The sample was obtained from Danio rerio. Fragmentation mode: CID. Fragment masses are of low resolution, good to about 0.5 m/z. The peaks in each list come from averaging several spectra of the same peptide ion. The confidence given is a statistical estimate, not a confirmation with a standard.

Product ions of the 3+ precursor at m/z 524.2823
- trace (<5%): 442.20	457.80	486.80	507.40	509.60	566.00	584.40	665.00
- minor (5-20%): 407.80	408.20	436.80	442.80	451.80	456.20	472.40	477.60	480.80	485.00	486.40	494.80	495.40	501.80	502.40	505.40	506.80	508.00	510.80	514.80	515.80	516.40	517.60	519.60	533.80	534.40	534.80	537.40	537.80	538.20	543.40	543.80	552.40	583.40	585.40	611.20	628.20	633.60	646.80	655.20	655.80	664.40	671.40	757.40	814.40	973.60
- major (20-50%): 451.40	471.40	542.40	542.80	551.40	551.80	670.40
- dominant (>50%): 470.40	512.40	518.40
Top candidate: KITIENDSSLPEPK (prob. 0.99)
Mods: none | Theoretical neutral mass: 1569.8250 Da | Bonds covered: 7 of 13 | Order not fixed by the main ion series: K1-E5, P11-E12, P13-K14
Matched peaks: 407.80 = b7²⁺ | 436.80 = y8²⁺ | 451.40 = b8²⁺ | 470.40 = y4 | 471.40 = y4 13C | 518.40 = prec-H2O³⁺ | 542.40 = b10-H2O²⁺ | 551.40 = b10²⁺ | 583.40 = y5 | 584.40 = y5 13C | 585.40 = b5 | 664.40 = b12²⁺ | 670.40 = y6 | 671.40 = y6 13C | 757.40 = y7 | 814.40 = b7